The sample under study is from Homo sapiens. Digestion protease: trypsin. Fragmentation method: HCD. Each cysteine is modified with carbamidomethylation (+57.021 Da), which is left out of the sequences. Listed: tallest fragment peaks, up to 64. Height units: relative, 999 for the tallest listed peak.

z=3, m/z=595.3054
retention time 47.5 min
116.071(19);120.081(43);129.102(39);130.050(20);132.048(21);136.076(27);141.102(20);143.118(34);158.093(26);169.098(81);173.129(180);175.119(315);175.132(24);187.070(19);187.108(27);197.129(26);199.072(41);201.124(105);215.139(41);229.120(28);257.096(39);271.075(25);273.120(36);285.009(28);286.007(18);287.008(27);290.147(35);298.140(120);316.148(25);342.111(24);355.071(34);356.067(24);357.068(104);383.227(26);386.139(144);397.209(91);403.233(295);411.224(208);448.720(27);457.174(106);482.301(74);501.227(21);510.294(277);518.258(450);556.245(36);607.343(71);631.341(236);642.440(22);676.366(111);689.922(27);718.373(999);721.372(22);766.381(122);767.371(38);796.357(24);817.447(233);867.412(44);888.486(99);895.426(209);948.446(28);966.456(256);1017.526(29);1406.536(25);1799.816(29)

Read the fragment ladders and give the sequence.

Precursor: m/z 595.3054; charge: 3+; neutral mass: 1782.894 Da.

y ladder, starting at 19.018 for water plus a proton, read from the C-terminus:
y1 175.119: +156.101 = R
y2 290.147: +115.028 = D
y3 403.233: +113.086 = L/I
y4 518.258: +115.025 = D
y5 631.341: +113.083 = L/I
y6 718.373: +87.032 = S
y7 817.447: +99.074 = V
y8 888.486: +71.039 = A
y9 1017.526: +129.040 = E
Remainder from the last y ion to MH+: 766.38 = a stretch of undetermined residues

We read the b series from the N-terminus, starting from a proton (1.007):
b2 197.129: +196.122 = a gap, perhaps P + V
b4 397.209: +200.080 = a gap, perhaps A + E
b5 510.294: +113.085 = L/I
b6 607.343: +97.049 = P
b7 767.371: +160.028 = C(+57.02)

The steps fix <gap 196.122><gap 200.080>LPCEAVSLDLDR, where a mass stands for residues that they leave open. I and L are not distinguished.

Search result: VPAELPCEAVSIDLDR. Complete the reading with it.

196.122: VP, 196.121 by calculation
200.080: AE, 200.080 by calculation
Whole peptide: calculated 1782.882 Da, measured 1782.894.

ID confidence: probable, 90%
Annotated peaks: 175.119 y1 | 290.147 y2 | 403.233 y3 | 518.258 y4 | 631.341 y5 | 718.373 y6 | 817.447 y7 | 888.486 y8 | 1017.526 y9 | 197.129 b2 | 397.209 b4 | 510.294 b5 | 607.343 b6 | 767.371 b7 | 158.093 y1-NH3 | 273.120 y2-NH3 | 501.227 y4-NH3 | 482.301 a5 | 141.102 internal-PA-CO | 169.098 internal-PA | 173.129 internal-SI-CO | 187.108 internal-VS | 201.124 internal-SI | 229.120 internal-ID | 298.140 internal-PAE | 316.148 internal-SID | 411.224 internal-PAEL